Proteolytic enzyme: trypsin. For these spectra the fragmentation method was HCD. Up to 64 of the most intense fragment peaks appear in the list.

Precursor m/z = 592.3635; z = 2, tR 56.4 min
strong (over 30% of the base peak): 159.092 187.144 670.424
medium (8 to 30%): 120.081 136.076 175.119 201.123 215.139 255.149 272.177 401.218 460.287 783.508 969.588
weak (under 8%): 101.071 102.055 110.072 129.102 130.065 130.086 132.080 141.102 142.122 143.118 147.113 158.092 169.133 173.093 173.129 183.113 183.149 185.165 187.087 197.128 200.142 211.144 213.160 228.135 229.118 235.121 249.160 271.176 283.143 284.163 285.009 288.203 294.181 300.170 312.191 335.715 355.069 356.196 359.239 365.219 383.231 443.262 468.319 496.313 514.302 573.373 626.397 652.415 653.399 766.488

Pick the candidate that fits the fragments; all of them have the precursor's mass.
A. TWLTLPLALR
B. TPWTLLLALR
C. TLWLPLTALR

Answer: C
In terms of matched b and y ions, the counts are 5 for A, 3 for B and 12 for C.

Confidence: 99%
Assignments:
175.12	y1
288.20	y2
359.24	y3
460.29	y4
573.37	y5
670.42	y6
335.72	y6++
783.51	y7
969.59	y8
215.14	b2
401.22	b3
514.30	b4
158.09	y1-NH3
271.18	y2-NH3
443.26	y4-NH3
652.42	y6-H2O
653.40	y6-NH3
766.49	y7-NH3
197.13	b2-H2O
187.14	a2
173.09	int. TA
183.15	int. LP-CO
211.14	int. LP
272.18	int. LW-CO
294.18	int. PLT-H2O
300.17	int. LW
312.19	int. PLT
383.23	int. PLTA
496.31	int. PLTAL
159.09	W immonium